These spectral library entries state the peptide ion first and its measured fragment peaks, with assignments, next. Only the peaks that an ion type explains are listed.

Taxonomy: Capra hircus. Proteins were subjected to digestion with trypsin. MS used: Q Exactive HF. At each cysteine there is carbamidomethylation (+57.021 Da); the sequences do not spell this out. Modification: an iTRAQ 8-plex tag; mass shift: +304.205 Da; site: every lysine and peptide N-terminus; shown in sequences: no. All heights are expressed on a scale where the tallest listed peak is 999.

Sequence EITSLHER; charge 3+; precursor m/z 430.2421
102.055	112	immonium E
110.071	425	immonium H
112.087	25	immonium R-NH3
158.093	40	y1-NH3
161.092	31	internal TS-CO
171.076	37	internal TS-H2O
175.119	330	y1
189.088	33	internal TS
221.114	155	y3++
223.156	23	internal LH-CO
239.115	34	internal HE-CO
249.099	44	internal HE-H2O
251.149	47	internal LH
267.109	110	internal HE
277.657	34	y4++
287.136	33	y2-NH3
304.161	121	y2
320.172	31	internal SLH-H2O
338.183	42	internal SLH
363.178	28	y6-NH3++
406.256	90	a1
424.195	127	y3-NH3
434.251	999	b1
439.231	35	internal TSLH
441.220	282	y3
519.349	58	a2
547.335	117	b2
554.303	119	y4
623.324	29	y5-H2O
624.312	40	y5-NH3
630.371	44	b3-H2O
641.336	245	y5
717.404	29	b4-H2O
724.374	22	y6-H2O
725.353	26	y6-NH3
742.383	202	y6
855.466	24	y7
Match probability: 99%

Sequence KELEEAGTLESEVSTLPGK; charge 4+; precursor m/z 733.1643
102.055	282	immonium E
171.076	65	internal ST-H2O
189.087	49	internal ST
199.072	102	internal ES-H2O
217.082	116	internal ES
243.133	49	internal EL
303.198	338	y3++
305.209	79	tag ion
369.257	45	b1++
433.776	73	b2++
451.314	185	y1
490.319	96	b3++
508.335	221	y2
554.842	133	b4++
605.388	999	y3
619.362	282	b5++
654.881	260	b6++
683.392	410	b7++
718.474	59	y4
724.910	628	b8-H2O++
737.507	50	b1
781.450	182	b9-H2O++
790.458	240	b9++
845.971	34	b10-H2O++
854.980	389	b10++
866.541	36	b2
889.491	224	b11-H2O++
898.496	127	b11++
906.549	31	y6
954.009	135	b12-H2O++
963.018	122	b12++
1108.674	40	b4
1308.744	33	b6
Match probability: 99%

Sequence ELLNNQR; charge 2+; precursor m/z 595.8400
175.119	763	y1
286.147	137	y2-NH3
303.177	186	y2
434.249	999	b1
514.233	184	y4-NH3
531.264	284	y4
547.334	430	b2
644.356	270	y5
660.414	234	b3
757.432	707	y6
Match probability: 95%